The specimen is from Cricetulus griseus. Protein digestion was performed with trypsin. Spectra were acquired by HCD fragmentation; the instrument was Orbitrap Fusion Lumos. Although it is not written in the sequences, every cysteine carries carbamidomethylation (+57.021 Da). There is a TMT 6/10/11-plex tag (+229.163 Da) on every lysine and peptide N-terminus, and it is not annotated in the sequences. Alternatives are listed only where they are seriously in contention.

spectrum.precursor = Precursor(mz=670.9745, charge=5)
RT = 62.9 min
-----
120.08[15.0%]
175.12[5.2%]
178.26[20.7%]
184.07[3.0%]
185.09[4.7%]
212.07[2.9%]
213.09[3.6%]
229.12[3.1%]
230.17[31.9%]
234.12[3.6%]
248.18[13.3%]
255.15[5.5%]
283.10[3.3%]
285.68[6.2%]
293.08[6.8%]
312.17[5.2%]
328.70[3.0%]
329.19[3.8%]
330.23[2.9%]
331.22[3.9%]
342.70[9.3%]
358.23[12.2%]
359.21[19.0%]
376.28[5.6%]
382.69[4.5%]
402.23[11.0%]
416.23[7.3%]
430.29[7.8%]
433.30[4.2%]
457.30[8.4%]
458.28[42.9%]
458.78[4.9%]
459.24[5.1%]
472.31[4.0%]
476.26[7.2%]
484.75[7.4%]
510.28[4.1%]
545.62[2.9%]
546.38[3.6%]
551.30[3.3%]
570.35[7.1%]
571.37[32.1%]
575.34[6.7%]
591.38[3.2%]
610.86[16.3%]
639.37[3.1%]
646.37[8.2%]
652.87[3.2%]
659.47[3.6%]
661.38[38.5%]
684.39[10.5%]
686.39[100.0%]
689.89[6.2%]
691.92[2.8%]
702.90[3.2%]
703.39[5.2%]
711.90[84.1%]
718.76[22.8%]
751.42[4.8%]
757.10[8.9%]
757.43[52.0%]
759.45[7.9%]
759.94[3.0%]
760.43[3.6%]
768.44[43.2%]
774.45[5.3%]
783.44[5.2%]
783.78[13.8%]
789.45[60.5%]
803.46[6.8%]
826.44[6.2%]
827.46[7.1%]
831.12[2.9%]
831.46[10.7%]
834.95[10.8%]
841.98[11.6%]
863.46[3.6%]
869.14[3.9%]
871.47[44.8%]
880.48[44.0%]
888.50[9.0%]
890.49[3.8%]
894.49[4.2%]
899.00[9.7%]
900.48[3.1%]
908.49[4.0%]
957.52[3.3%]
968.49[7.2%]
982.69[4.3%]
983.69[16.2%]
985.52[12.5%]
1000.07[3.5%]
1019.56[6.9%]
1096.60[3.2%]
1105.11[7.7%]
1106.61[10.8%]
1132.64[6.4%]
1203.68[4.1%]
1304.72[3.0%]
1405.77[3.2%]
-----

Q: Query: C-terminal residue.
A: Arginine (R)

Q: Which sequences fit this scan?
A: EVLDANNPDKNFLTTAIRPHGIFGPR (prob. 0.99)

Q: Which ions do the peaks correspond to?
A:
m/z 120.08: imm(F)
m/z 175.12: y1
m/z 185.09: int PD-CO
m/z 213.09: int PD
m/z 229.12: int LD
m/z 230.17: whole tag
m/z 255.15: y2-NH3
m/z 312.17: y3-NH3
m/z 329.19: y3
m/z 331.22: a1
m/z 359.21: b1
m/z 430.29: a2
m/z 458.28: b2
m/z 459.24: y4-NH3
m/z 472.31: int KN
m/z 476.26: y4
m/z 510.28: y9-NH3++
m/z 570.35: int PDK
m/z 571.37: b3
m/z 575.34: y10++
m/z 610.86: y11++
m/z 646.37: y6
m/z 652.87: y12-NH3++
m/z 661.38: y12++
m/z 684.39: int NPDK
m/z 686.39: b4
m/z 702.90: y13-H2O++
m/z 703.39: y13-NH3++
m/z 711.90: y13++
m/z 718.76: y17+++
m/z 757.10: y18+++
m/z 757.43: b5
m/z 759.94: y14-NH3++
m/z 768.44: y14++
m/z 789.45: y19+++
m/z 826.44: b11-NH3++
m/z 827.46: y20+++
m/z 831.46: int PDKNF
m/z 834.95: b11++
m/z 841.98: y15++
m/z 863.46: y8-NH3
m/z 871.47: b6
m/z 880.48: y8
m/z 890.49: y16-NH3++
m/z 899.00: y16++
m/z 908.49: b12++
m/z 957.52: a7
m/z 968.49: b7-NH3
m/z 985.52: b7
m/z 1019.56: y9-NH3
m/z 1132.64: y10-NH3
m/z 1203.68: y11-NH3
m/z 1304.72: y12-NH3
m/z 1405.77: y13-NH3

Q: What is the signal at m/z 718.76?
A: Assignment for m/z 718.76: y17+++, i.e. the last 17 residues (KNFLTTAIRPHGIFGPR), charge 3+.

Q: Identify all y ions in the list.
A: y1, y3, y4, y6, y8, y10, y11, y12, y13, y14, y15, y16, y17, y18, y19 and y20.